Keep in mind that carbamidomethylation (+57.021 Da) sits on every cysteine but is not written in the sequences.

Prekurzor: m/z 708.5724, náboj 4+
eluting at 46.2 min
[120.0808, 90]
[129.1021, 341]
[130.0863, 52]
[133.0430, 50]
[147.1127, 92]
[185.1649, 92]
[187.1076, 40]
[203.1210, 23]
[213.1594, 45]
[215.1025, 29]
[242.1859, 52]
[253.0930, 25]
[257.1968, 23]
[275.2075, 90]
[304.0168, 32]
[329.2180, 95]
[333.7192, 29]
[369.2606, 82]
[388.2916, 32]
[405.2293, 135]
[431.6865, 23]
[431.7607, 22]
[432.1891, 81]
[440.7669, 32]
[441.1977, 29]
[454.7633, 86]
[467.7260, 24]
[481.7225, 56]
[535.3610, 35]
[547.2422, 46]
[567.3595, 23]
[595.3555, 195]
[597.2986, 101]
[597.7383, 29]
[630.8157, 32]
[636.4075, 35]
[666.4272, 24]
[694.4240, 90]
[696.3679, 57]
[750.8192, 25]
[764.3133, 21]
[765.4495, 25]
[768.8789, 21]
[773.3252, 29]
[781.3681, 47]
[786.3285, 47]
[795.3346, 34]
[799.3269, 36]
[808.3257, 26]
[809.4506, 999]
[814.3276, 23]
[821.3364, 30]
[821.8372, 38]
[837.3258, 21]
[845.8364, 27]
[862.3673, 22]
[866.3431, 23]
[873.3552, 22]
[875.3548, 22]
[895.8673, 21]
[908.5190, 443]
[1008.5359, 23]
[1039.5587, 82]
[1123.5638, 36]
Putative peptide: unidentified

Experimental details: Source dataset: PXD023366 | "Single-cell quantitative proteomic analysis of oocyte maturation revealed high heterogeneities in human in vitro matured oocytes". The sample analysed here came from Homo sapiens. Sample details: material: oocyte (single cell); time: germinal vesicle stage; treatment: none (immature). Proteolytic enzyme: trypsin. Spectra from Q Exactive HF, fragmentation method HCD.